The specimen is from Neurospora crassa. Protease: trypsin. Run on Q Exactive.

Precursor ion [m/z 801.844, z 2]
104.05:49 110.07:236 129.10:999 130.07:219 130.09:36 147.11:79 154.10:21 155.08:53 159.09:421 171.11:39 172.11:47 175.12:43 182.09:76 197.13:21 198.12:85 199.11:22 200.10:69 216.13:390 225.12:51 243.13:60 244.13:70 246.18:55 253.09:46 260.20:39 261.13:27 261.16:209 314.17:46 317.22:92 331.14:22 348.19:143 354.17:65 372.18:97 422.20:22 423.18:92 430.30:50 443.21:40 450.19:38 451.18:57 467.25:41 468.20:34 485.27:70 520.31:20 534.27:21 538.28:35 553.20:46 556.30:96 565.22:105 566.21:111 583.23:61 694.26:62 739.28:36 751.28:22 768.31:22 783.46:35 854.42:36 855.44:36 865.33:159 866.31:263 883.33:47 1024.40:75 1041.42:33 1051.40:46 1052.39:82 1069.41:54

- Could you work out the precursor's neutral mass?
  It comes to 1601.673 Da, via (m/z − 1.00728) × 2.

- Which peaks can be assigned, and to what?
  261.16: y2, 348.19: y3, 534.27: y4, 200.10: b2, 331.14: b3, 468.20: b4, 583.23: b5, 768.31: b7, 883.33: b8, 1069.41: b9, 244.13: y2-NH3, 182.09: b2-H2O, 450.19: b4-H2O, 451.18: b4-NH3, 565.22: b5-H2O, 566.21: b5-NH3, 694.26: b6-NH3, 751.28: b7-NH3, 865.33: b8-H2O, 866.31: b8-NH3, 1051.40: b9-H2O, 1052.39: b9-NH3, 172.11: a2, 1041.42: a9, 198.12: SK-H2O internal, 216.13: SK internal, 253.09: HD internal, 104.05: imm M, 110.07: imm H, 159.09: imm W

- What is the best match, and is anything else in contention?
  QAMHDQGDWWSKN [very high, 99%]

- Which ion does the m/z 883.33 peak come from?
  The peak at m/z 883.33 comes from b8, that is, the first 8 residues (QAMHDQGD), charge 1+.

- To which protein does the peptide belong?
  NADP-specific glutamate dehydrogenase (gdh, P00369), residues 442 to 454.

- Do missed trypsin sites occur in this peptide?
  1: after K12.

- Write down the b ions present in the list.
  b2, b3, b4, b5, b7, b8 and b9.